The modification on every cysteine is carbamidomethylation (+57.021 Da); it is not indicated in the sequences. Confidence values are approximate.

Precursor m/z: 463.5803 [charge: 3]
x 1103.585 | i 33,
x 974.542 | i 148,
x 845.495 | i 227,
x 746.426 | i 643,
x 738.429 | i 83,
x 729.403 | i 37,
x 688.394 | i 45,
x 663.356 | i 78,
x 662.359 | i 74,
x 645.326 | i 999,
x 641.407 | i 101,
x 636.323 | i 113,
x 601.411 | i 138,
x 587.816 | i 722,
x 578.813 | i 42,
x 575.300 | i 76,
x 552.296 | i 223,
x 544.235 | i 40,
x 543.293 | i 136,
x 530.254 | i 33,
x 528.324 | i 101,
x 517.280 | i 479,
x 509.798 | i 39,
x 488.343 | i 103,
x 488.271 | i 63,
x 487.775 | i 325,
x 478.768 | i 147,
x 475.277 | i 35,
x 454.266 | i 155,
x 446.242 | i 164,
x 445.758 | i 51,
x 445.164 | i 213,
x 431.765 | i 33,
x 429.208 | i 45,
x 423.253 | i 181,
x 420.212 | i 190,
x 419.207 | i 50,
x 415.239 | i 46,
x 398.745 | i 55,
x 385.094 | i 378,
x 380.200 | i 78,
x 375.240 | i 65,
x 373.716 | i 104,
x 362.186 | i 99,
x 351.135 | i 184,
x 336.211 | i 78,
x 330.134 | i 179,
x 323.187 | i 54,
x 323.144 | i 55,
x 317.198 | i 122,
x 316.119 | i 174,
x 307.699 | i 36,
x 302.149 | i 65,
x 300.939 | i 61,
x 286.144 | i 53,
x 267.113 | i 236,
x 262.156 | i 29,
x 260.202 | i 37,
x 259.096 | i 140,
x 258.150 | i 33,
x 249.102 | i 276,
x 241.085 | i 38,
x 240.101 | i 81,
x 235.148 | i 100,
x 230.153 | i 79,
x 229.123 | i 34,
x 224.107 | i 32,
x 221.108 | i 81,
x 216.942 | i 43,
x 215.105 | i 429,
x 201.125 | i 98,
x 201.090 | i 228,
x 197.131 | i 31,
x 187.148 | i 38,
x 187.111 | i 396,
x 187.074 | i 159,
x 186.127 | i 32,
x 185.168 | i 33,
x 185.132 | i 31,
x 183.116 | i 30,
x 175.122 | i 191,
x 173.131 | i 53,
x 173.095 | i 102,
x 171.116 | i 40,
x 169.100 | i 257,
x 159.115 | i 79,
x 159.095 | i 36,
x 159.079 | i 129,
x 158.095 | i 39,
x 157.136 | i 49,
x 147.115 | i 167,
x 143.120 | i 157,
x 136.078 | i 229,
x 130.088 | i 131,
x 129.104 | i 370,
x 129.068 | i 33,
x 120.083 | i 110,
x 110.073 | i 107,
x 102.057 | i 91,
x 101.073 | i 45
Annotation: 175.122: y1 | 317.198: y3 | 446.242: y4 | 517.280: y5 | 746.426: y7 | 373.716: y7++ | 845.495: y8 | 423.253: y8++ | 974.542: y9 | 487.775: y9++ | 1103.585: y10 | 552.296: y10++ | 587.816: y11++ | 645.326: y12++ | 215.105: b2 | 286.144: b3 | 544.235: b5 | 158.095: y1-NH3 | 729.403: y7-NH3 | 478.768: y9-H2O++ | 543.293: y10-H2O++ | 578.813: y11-H2O++ | 636.323: y12-H2O++ | 187.111: a2 | 258.150: a3 | 159.079: int(DA-CO) | 173.095: int(AE-CO) | 173.131: int(VT-CO) | 183.116: int(VT-H2O) | 187.074: int(DA) | 201.090: int(AE) | 201.125: int(VT) | 229.123: int(EV) | 230.153: int(TK) | 241.085: int(EE-H2O) | 259.096: int(EE) | 316.119: int(DAE) | 330.134: int(AEE) | 429.208: int(AEEV) | 445.164: int(DAEE) | 102.057: E immonium
Rank 1: VDAEEVTKAEAAR
Posterior probability: 99%
Molecular formula: C57H97N17O23
Bond coverage: 10 of 12
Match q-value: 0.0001
Source protein: Chaperone protein DnaK (dnaK, A0A1D2KP24)
Order not shown by the fragments: T7-K8

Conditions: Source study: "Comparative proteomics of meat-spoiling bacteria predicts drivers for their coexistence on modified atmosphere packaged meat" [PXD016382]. Experimental condition: material: bacterial cells; medium: meat simulation medium; time: exponential growth phase. Peptides were produced with trypsin as the protease. The instrument was Q Exactive HF-X, and the fragmentation method was HCD.